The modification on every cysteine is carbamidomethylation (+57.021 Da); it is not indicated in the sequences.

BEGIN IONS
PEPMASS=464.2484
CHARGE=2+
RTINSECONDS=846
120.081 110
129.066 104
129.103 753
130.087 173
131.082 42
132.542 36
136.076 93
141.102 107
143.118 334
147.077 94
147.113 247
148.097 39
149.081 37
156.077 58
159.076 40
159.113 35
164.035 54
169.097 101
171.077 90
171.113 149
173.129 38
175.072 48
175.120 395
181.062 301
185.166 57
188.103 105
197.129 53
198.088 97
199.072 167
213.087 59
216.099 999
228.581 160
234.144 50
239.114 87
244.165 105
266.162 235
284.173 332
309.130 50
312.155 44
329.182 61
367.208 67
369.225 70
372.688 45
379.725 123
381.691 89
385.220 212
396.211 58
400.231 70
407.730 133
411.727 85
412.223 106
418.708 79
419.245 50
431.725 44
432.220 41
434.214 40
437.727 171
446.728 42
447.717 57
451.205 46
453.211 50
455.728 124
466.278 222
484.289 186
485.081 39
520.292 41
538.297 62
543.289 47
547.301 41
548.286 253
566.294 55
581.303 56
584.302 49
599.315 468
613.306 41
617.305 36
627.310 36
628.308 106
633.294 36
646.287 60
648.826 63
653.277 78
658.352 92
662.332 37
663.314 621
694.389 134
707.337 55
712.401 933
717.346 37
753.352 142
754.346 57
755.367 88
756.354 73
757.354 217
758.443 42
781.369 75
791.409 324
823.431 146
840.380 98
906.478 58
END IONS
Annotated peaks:
147.113  y1
284.173  y2
385.220  y3
484.289  y4
599.315  y5
712.401  y6
216.099  b2
329.182  b3
129.103  y1-H2O
130.087  y1-NH3
266.162  y2-H2O
367.208  y3-H2O
466.278  y4-H2O
581.303  y5-H2O
694.389  y6-H2O
823.431  y7-NH3
411.727  y7-H2O^2+
412.223  y7-NH3^2+
198.088  b2-H2O
199.072  b2-NH3
312.155  b3-NH3
188.103  a2
453.211  internal DVTH
Likeliest peptide: SQLDVTHK
How sure: near certain, 99%
Other candidates: none
Mods: none; Formula: C39H66N12O14; Explained intensity: 45%; Bonds covered: 6 of 7; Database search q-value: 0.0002; Stretches of unproven order: S1-Q2

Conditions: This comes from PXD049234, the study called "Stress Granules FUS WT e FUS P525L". Source organism: Homo sapiens. The study characterises the protein content of stress granules in a neural human cell model carrying wild-type FUS or the ALS-linked FUS P525L mutant. Stress granules induced by arsenite were immunoprecipitated through GFP-tagged G3BP1, with beads-only controls, in triplicate. Sample conditions: material: stress granule immunoprecipitate; genotype: FUS P525L; treatment: anti-GFP pull-down (GFP-G3BP1); stress: sodium arsenite 0.5 mM. The sample was digested using trypsin. Data were collected with HCD fragmentation on Orbitrap Exploris 480.